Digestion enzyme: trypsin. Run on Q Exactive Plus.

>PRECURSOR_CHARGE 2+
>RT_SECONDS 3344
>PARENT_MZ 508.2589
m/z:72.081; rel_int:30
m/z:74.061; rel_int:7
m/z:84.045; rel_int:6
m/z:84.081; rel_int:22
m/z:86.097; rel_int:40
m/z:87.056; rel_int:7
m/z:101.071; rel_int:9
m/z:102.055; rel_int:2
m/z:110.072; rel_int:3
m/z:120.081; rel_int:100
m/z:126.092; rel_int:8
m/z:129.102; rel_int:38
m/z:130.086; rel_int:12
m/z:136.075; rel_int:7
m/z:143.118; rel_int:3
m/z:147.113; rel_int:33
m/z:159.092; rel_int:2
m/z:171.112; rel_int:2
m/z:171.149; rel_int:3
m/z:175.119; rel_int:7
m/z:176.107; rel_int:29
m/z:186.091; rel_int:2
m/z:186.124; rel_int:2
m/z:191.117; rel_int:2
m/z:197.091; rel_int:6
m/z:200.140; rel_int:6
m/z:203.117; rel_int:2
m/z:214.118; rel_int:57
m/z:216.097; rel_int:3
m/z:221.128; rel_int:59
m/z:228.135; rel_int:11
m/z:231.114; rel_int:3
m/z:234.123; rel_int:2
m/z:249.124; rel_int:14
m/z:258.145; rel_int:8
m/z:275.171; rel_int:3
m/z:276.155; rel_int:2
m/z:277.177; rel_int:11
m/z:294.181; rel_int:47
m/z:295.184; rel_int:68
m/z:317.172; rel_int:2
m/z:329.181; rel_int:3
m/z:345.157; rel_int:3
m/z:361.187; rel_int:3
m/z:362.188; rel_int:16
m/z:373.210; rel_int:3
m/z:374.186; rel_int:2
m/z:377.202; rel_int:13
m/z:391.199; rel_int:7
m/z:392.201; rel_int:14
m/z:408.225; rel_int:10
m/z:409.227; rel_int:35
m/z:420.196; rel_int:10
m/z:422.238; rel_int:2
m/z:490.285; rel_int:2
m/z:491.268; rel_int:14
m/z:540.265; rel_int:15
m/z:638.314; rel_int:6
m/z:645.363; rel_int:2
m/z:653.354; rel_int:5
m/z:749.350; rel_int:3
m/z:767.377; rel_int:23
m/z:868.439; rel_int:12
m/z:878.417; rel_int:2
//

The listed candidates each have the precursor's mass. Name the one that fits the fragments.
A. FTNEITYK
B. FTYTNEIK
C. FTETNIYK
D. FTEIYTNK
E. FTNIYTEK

FTNIYTEK, candidate E. Count the b and y ions that match: 4 for A, 3 for B, 3 for C, 3 for D and 7 for E.

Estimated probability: 0.99
Annotation: 120.081 imm(F); 221.128 a(2)+; 86.097 imm(L/I); 129.102 y(1)-H2O+; 147.113 y(1)+; 84.081 imm(K-NH3); 540.265 y(4)+; 249.124 b(2)+; 377.202 y(3)+; 868.439 y(7)+; 130.086 y(1)-NH3+; 258.145 y(2)-H2O+; 391.199 internal NIY; 74.061 imm(T); 87.056 imm(N); 136.075 imm(Y); 84.045 imm(E-H2O); 653.354 y(5)+; 329.181 internal TNI; 345.157 b(3)-H2O+; 231.114 b(2)-H2O+; 276.155 y(2)+; 102.055 imm(E)